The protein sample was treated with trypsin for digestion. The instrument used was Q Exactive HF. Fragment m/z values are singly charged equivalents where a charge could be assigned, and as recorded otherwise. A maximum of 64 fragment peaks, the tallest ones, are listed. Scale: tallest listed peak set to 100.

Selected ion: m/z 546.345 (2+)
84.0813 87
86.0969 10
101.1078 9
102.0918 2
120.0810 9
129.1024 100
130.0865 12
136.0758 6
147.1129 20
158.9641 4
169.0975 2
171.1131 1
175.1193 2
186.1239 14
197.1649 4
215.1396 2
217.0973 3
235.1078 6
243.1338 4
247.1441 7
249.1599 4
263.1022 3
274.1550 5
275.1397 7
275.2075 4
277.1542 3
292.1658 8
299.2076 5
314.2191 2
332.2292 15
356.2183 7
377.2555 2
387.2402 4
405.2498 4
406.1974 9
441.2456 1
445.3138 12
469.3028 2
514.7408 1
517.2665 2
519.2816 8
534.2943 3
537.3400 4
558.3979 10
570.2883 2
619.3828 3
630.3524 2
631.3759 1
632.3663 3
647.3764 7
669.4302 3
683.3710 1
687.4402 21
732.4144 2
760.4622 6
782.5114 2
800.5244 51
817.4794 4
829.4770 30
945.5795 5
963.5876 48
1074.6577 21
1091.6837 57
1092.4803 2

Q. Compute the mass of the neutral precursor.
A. By the relation M = (m/z − 1.00728) × 2, M is 1090.675 Da.

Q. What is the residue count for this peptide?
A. It has 9 residues.

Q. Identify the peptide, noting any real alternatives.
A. {"KYIEIIGKK": "99%"}

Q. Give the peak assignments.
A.
K-NH3 immonium	84.0813
L/I immonium	86.0969
a1	101.1078
y1-H2O	129.1024
y1-NH3	130.0865
Y immonium	136.0758
y1	147.1129
int. IG	171.1131
int. GK	186.1239
int. IE-CO	215.1396
int. IE	243.1338
int. YI-CO	249.1599
b2-H2O	274.1550
b2-NH3	275.1397
y2	275.2075
int. YI	277.1542
b2	292.1658
int. IGK	299.2076
y3-H2O	314.2191
y3	332.2292
int. IEI	356.2183
a3	377.2555
b3-H2O	387.2402
b3	405.2498
int. YIE	406.1974
y4	445.3138
int. IEII	469.3028
b4-NH3	517.2665
int. YIEI	519.2816
b4	534.2943
precursor-H2O^2	537.3400
y5	558.3979
a5	619.3828
b5-NH3	630.3524
b5	647.3764
y6-H2O	669.4302
y6	687.4402
b6	760.4622
y7-H2O	782.5114
y7	800.5244
b7	817.4794
b8	945.5795
y8	963.5876
precursor	1091.6837